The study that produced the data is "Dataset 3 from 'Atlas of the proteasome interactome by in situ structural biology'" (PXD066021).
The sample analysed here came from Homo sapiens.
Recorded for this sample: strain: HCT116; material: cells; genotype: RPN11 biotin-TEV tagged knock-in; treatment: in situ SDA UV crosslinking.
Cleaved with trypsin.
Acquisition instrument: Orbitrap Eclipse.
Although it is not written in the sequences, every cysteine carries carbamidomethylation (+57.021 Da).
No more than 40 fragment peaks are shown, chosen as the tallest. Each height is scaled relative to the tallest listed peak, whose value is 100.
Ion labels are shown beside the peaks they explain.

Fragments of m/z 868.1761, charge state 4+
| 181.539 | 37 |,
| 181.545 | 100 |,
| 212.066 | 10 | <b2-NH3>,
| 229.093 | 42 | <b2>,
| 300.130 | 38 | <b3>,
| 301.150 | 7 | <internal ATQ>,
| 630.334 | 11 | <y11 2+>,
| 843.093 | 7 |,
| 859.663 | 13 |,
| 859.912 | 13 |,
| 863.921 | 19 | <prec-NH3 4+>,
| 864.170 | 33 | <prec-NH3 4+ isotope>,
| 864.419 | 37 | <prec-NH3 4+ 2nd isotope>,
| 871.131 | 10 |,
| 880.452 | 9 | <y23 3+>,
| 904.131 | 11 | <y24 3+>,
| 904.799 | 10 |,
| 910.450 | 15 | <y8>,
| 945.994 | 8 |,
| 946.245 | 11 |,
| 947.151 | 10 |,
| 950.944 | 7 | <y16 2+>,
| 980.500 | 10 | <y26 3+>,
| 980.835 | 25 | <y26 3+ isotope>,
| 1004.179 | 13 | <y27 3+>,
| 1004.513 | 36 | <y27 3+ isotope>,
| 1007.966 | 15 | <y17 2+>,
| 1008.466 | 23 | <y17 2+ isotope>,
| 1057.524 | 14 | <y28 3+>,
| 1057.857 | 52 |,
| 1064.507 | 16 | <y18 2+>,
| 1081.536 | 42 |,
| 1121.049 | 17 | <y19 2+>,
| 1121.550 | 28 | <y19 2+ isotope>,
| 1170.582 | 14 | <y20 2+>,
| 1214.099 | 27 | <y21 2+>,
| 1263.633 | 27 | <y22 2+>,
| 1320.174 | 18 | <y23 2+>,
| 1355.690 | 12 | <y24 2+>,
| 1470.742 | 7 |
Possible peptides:
1. NNACATQAIVSVLLNCTHQDVHLGETLSEFK | very strong
Mods: only the fixed ones
Bonds covered: 15 of 30
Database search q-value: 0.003
Source protein: Ubiquitin carboxyl-terminal hydrolase isozyme L5 (UCHL5, Q9Y5K5)
Protein positions: 85-115
Organism: Homo sapiens
Measured neutral mass: 3468.675 Da